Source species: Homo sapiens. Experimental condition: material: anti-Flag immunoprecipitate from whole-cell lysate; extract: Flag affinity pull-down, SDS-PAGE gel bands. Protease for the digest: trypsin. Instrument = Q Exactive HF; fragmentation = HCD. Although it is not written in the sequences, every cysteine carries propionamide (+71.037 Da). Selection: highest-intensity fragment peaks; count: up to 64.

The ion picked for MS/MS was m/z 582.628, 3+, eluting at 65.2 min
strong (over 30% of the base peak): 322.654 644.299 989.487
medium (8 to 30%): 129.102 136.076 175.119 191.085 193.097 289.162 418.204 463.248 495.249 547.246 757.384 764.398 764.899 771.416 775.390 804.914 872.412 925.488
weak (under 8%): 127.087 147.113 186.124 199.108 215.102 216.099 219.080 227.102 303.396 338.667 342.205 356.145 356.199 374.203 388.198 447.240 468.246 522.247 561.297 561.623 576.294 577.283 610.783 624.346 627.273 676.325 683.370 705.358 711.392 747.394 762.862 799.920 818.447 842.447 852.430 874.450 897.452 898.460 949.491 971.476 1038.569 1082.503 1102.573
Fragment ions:
y1 175.12
y2 289.16
y3 418.20
y4 547.25
y5 644.30
y5^2 322.65
y6 757.38
y7 872.41
y8 971.48
y13^2 764.40
y14^2 799.92
b2 219.08
b4 522.25
b6 676.33
b6^2 338.67
b7 775.39
b7^2 388.20
b8 874.45
b9 989.49
b9^2 495.25
b10 1102.57
y5-NH3 627.27
b7-CH4SO 711.39
b9-CH4SO 925.49
b10-CH4SO 1038.57
a2 191.09
a7 747.39
precursor-CH4SO^3 561.30
internal-PE-CO 199.11
internal-VD 215.10
internal-PE 227.10
internal-PEE 356.15
internal-PGVVD 468.25
y13^2 isotope 764.90
Candidates, best first:
#1 M(+15.99)AFRPGVVDLPEENR | 0.99
Chemical formula: C75H120N22O24S
Explained intensity: 71%
Cleavages seen: 12 of 14
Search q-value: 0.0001
Precursor neutral mass: 1744.862 Da
Order not shown by the fragments: F3-R4, P5-G6